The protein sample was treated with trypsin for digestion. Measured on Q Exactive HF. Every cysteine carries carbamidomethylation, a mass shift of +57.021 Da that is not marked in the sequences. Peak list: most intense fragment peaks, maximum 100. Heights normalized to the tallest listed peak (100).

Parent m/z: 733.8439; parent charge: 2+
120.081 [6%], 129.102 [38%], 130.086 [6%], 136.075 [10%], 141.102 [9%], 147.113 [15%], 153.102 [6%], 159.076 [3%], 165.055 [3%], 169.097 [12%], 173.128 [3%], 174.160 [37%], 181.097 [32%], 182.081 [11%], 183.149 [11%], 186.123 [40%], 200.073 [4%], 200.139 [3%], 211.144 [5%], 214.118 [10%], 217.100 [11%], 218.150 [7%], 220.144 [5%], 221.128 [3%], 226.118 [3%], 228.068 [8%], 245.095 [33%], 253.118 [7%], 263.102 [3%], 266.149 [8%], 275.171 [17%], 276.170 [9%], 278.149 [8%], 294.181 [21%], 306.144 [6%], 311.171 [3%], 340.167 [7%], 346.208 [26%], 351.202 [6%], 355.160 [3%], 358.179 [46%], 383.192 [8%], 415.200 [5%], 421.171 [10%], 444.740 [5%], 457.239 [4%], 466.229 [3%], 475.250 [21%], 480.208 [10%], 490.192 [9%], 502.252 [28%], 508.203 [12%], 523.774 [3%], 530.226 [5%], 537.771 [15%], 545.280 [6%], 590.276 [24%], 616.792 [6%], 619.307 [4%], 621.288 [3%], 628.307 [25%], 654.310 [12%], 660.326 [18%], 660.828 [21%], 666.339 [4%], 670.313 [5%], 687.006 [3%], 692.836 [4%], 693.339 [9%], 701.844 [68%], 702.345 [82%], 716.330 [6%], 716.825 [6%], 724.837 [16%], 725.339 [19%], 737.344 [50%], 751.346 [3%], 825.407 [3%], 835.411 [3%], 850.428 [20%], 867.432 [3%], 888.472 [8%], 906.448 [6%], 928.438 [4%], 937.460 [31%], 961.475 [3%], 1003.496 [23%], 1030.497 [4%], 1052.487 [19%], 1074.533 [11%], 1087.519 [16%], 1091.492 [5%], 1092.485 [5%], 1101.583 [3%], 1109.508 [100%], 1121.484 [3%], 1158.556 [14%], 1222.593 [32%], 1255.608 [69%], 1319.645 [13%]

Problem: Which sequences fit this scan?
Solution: M[Oxidation]PIGDSLFDEAGAK
Reliability: almost certain
Next best: nothing close

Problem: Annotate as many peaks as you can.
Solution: 120.081 is immonium F, 129.102 is y1-H2O+, 130.086 is y1-NH3+, 147.113 is y1+, 181.097 is b2-CH4SO+, 200.139 is y2-H2O+, 217.100 is a2+, 218.150 is y2+, 245.095 is b2+, 275.171 is y3+, 294.181 is b3-CH4SO+, 340.167 is b3-H2O+, 346.208 is y4+, 351.202 is b4-CH4SO+, 358.179 is b3+, 383.192 is int PIGD, 415.200 is b4+, 457.239 is y5-H2O+, 466.229 is b5-CH4SO+, 475.250 is y5+, 530.226 is b5+, 590.276 is y6+, 660.326 is y13++, 660.828 is y13++ isotope, 666.339 is b7-CH4SO+, 701.844 is p-CH4SO++, 702.345 is p-CH4SO++ isotope, 724.837 is p-H2O++, 725.339 is p-H2O++ isotope, 737.344 is y7+, 850.428 is y8+, 928.438 is b9-CH4SO+, 937.460 is y9+, 1052.487 is y10+, 1091.492 is y11-H2O+, 1092.485 is y11-NH3+, 1109.508 is y11+, 1121.484 is b10+, 1222.593 is y12+, 1319.645 is y13+

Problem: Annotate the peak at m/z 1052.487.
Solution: The signal at m/z 1052.487 is annotated y10+: the last 10 residues (DSLFDEAGAK), charge 1+.